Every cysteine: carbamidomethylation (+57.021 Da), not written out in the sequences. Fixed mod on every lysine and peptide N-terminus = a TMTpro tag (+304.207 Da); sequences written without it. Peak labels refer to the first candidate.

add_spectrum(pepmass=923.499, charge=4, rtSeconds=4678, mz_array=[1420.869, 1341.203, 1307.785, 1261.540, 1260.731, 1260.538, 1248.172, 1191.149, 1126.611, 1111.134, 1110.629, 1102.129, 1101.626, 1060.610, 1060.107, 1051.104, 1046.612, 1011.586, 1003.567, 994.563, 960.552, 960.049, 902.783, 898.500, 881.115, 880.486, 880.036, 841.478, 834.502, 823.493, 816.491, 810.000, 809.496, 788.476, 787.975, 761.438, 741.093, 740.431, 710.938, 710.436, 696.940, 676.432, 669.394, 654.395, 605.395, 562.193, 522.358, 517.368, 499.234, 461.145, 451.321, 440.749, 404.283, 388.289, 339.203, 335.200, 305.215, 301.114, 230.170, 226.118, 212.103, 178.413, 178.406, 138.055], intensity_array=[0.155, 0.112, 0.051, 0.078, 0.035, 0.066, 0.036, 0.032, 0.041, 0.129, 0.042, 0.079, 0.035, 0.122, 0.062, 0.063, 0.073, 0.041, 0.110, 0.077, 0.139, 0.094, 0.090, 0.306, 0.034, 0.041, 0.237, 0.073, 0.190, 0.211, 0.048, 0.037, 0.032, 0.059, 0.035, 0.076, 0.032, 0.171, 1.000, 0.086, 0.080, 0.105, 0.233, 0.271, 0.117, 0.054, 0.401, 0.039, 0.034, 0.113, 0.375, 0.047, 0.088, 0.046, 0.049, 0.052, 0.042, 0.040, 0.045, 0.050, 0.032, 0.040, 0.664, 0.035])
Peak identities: int(PGA) (226.118); int(GGAD) (301.114); whole tag (305.215); y(3)++ (335.200); int(LPGA) (339.203); b(1)+ (404.283); y(6)-H2O++ (440.749); y(1)+ (451.321); int(PGAIC) (499.234); b(2)+ (517.368); y(2)+ (522.358); y(3)-CH4SO+ (605.395); b(6)++ (654.395); y(3)+ (669.394); y(4)-CH4SO+ (676.432); b(7)++ (710.938); y(4)+ (740.431); b(4)+ (761.438); b(9)++ (787.975); b(9)++ isotope (788.476); b(10)++ (823.493); y(6)-CH4SO+ (834.502); y(5)+ (841.478); b(11)++ (880.036); y(6)-H2O+ (880.486); y(6)+ (898.500); b(12)++ (960.049); b(12)++ isotope (960.552); y(7)-NH3+ (994.563); b(13)++ (1003.567); y(7)+ (1011.586); b(14)-H2O++ (1051.104); b(14)++ (1060.107); b(14)++ isotope (1060.610); b(15)-H2O++ (1101.626); b(15)-NH3++ (1102.129); b(15)++ (1110.629); y(8)+ (1126.611); b(6)+ (1307.785); b(7)+ (1420.869)
Sequence: VLEDNKLPGAICSLTCGGADIGTAM[Oxidation]AK
Confidence: 0.99
Alternatives: n/a
Calculated monoisotopic mass: 3689.9612 Da
Explained intensity: 73%
Residues the ladder does not order: E3-D4, N5-K6, P8-G9, C16-A19

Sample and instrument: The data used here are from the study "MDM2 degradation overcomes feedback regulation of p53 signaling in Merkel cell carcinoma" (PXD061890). The specimen is from Homo sapiens. The digest was prepared with trypsin. Which instrument and fragmentation? Orbitrap Fusion Lumos and HCD.